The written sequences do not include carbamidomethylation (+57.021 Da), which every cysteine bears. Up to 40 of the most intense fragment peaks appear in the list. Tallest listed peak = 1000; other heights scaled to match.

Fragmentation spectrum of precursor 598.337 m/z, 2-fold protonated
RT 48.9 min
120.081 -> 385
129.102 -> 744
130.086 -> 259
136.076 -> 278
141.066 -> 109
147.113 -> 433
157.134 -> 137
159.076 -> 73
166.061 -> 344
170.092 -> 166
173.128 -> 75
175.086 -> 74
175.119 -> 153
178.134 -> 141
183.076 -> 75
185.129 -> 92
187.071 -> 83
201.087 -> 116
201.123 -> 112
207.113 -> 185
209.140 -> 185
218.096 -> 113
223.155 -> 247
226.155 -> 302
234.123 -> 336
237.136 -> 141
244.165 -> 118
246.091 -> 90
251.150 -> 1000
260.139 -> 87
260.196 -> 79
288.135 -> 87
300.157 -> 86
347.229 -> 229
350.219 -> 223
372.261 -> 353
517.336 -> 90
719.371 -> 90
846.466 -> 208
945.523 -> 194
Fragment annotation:
ion	m/z
y1 +K	147.113
y2 +L	260.196
y3 +S	347.229
y5 +GI	517.336
y8 +AEE	846.466
y9 +V	945.523
b2 +LH	251.150
b3 +V	350.219
y1-H2O	129.102
y1-NH3	130.086
a2	223.155
int(VAE)	300.157
Ranked matches:
1. LHVAEEGISLK, high
Monoisotopic mass: 1194.6608 Da; Explained intensity: 46%; Cleavages seen: 6 of 10; Species: Treponema denticola; Observed mass: 1194.659 Da; Order taken from the database: L1-H2, A4-E6, G7-I8

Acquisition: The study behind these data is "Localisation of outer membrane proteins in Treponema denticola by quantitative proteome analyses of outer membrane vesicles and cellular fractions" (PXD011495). Sampled organism(s): Treponema denticola ATCC 35405. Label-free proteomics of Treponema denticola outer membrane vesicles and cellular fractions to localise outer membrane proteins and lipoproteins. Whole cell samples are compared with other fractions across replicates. Conditions of this sample: strain: ATCC 35405. The digestion used trypsin. Spectrometer: Q Exactive.